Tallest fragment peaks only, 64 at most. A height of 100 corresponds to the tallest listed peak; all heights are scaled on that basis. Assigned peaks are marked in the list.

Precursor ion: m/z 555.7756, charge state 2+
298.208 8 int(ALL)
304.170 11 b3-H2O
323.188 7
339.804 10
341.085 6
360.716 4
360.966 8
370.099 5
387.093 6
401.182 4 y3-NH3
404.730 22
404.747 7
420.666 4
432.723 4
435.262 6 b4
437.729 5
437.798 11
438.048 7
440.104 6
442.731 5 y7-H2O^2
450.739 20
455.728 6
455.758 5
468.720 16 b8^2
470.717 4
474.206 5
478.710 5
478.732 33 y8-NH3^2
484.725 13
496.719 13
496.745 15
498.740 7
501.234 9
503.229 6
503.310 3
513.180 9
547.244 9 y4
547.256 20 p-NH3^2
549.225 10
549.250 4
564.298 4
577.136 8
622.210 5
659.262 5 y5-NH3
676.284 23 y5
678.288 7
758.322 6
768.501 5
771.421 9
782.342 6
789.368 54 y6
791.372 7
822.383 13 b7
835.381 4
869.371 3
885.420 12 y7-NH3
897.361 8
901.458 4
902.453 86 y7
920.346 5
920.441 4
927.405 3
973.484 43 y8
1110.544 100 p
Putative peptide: HALLEEENR - firm, 99%
Mods: none | Molecular formula: C46H75N15O17 | Monoisotopic mass: 1109.5465 Da | Backbone bonds with an ion: 7 of 8 | Source protein: Plexin-B2 (PLXNB2, G3X755) | Residues: 1679-1687 | Neutral mass: 1109.537 Da | Order taken from the database: none

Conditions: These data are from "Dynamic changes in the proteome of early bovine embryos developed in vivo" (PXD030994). Biological source: Bos taurus. The study follows proteome changes across preimplantation development of bovine embryos produced in vivo in superovulated, inseminated donor cows. Pools of embryos at successive stages (8-12 cell, morula, compact morula, blastocyst in these runs) were compared by label-free spectral counting, with pairwise comparisons between consecutive stages. The sample: strain: Holstein (donor dams); material: pooled embryos; setting: developed in vivo; time: blastocyst. Proteolysis was carried out with trypsin. What were the spectra measured on? timsTOF Pro.